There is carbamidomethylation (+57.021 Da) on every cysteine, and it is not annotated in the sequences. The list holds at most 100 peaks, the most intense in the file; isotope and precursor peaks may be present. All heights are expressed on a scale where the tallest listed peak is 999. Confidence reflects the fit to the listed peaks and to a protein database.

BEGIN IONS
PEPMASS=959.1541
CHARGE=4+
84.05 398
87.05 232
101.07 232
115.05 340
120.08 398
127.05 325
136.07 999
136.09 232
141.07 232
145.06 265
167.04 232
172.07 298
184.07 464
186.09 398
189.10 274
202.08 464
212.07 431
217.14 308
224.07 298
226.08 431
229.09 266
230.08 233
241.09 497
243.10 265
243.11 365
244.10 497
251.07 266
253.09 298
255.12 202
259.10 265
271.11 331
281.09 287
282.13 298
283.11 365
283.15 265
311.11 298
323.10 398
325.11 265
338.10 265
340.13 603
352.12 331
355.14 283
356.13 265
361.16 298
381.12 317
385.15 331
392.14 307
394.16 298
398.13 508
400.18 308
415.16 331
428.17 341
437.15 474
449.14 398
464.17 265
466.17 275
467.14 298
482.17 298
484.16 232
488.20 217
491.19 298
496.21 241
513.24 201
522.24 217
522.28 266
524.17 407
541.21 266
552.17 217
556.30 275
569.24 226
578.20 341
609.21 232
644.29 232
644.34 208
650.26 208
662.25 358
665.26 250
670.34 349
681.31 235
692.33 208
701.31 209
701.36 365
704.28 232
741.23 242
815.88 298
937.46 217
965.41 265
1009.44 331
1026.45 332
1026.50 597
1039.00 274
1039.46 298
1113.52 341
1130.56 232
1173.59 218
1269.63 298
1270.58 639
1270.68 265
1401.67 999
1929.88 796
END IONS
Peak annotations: 84.05 [immonium E-H2O] | 101.07 [immonium Q] | 120.08 [immonium F] | 136.07 [immonium Y] | 172.07 [b2] | 202.08 [int. GGS] | 212.07 [b3-NH3] | 229.09 [b3] | 355.14 [b5-H2O] | 356.13 [b5-NH3] | 415.16 [int. NEGN] | 556.30 [y4-NH3] | 670.34 [y5-NH3] | 815.88 [y14 2+] | 1026.50 [y9-NH3] | 1039.00 [y19 2+] | 1270.58 [y11-NH3] | 1401.67 [y12] | 1929.88 [y18]
Best candidate: NGGGSGSGGYNEGNSGGGQYFGGGQNDNPFGGNQNNQRR
Est. probability: 0.60
Other contenders: none of these - 0.40

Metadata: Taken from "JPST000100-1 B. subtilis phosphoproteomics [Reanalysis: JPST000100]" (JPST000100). Organism: Bacillus subtilis. For digestion, trypsin was used. Spectrometer: TripleTOF 5600.